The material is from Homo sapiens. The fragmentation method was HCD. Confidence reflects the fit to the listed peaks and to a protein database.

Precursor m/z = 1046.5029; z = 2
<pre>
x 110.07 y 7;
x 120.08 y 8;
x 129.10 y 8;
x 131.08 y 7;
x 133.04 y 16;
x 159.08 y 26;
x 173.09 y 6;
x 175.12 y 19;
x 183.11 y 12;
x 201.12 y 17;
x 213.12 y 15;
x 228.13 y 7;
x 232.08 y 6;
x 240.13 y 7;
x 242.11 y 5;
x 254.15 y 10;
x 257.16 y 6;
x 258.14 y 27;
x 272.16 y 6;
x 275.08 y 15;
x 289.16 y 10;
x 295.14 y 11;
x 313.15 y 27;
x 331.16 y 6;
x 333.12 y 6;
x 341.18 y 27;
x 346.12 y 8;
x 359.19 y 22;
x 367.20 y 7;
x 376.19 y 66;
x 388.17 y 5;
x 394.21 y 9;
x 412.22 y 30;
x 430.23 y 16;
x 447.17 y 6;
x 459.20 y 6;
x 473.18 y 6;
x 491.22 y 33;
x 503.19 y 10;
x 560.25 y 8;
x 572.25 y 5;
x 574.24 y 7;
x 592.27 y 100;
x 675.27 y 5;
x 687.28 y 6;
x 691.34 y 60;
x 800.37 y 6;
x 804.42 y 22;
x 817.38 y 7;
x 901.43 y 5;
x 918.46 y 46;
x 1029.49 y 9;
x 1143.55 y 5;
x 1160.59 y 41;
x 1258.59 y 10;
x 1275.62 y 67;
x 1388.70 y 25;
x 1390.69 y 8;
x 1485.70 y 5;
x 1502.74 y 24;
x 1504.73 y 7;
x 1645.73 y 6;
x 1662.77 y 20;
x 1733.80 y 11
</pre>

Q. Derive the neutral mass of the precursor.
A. Multiplying (m/z − 1.00728) by 2 gives a neutral mass of 2090.991 Da.

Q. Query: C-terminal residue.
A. Arginine, R.

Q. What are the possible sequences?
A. SAVTAC(cam)NLDLENLVTDSNR
Confidence in the match: 99%

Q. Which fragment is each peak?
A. a2 at 131.08, imm C(cam) at 133.04, b2 at 159.08, int TA at 173.09, y1 at 175.12, int VT-18 at 183.11, int VT at 201.12, int NL at 228.13, int AC(cam) at 232.08, b3-18 at 240.13, int AVT-18 at 254.15, b3 at 258.14, int AVT at 272.16, int C(cam)N at 275.08, y2 at 289.16, int TAC(cam) at 333.12, b4-18 at 341.18, int AC(cam)N at 346.12, b4 at 359.19, y3 at 376.19, int C(cam)NL at 388.17, b5-18 at 412.22, b5 at 430.23, int TAC(cam)N at 447.17, int AC(cam)NL at 459.20, y4 at 491.22, int C(cam)NLD at 503.19, b6-18 at 572.25, y5 at 592.27, y6 at 691.34, b8-17 at 800.37, y7 at 804.42, b8 at 817.38, y8-17 at 901.43, y8 at 918.46, y9-18 at 1029.49, y10 at 1160.59, y11-17 at 1258.59, y11 at 1275.62, y12 at 1388.70, y13-17 at 1485.70, y13 at 1502.74, y14 at 1662.77, y15 at 1733.80

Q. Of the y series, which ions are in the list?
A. y1, y2, y3, y4, y5, y6, y7, y8, y10, y11, y12, y13, y14 and y15.

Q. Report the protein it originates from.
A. Coatomer subunit gamma-1 (COPG1, Q9Y678), residues 320 to 338.

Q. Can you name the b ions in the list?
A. b2, b3, b4, b5 and b8.

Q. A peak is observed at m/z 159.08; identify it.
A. m/z 159.08 is identified as b2, representing the first 2 residues (SA), charge 1+.